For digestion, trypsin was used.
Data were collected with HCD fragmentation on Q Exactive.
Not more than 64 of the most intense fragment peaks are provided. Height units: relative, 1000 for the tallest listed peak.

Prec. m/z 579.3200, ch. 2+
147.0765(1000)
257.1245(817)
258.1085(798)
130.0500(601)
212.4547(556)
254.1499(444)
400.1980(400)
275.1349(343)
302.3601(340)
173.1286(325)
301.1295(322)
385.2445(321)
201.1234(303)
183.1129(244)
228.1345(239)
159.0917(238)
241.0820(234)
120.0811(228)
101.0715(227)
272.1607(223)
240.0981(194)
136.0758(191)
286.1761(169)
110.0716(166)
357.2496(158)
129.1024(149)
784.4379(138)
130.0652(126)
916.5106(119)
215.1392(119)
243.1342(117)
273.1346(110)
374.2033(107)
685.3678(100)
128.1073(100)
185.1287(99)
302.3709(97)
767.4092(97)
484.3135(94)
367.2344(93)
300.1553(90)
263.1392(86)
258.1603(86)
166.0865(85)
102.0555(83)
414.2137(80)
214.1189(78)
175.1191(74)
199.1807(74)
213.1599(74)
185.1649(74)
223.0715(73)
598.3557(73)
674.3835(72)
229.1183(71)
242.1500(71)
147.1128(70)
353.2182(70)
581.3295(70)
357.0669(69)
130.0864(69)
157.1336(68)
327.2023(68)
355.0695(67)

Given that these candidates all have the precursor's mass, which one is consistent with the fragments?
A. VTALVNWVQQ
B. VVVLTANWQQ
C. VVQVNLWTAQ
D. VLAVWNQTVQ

A. b and y ions matched to peaks: 9 for A, 2 for B, 2 for C and 2 for D.

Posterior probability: 99%
Explained peaks:
101.0715,imm. Q
130.0500,y1-NH3+
147.0765,y1+
157.1336,internal AL-CO
159.0917,imm. W
173.1286,a2+
183.1129,b2-H2O+
185.1287,internal AL
185.1649,internal LV-CO
201.1234,b2+
213.1599,internal LV
214.1189,internal VN
228.1345,internal VQ
254.1499,b3-H2O+
257.1245,y2-H2O+
258.1085,y2-NH3+
272.1607,b3+
273.1346,internal NW-CO
275.1349,y2+
286.1761,internal TAL
301.1295,internal NW
327.2023,internal LVN
357.2496,a4+
367.2344,b4-H2O+
374.2033,y3+
385.2445,b4+
400.1980,internal VNW
414.2137,internal WVQ
484.3135,b5+
581.3295,b6-NH3+
598.3557,b6+
767.4092,b7-NH3+
784.4379,b7+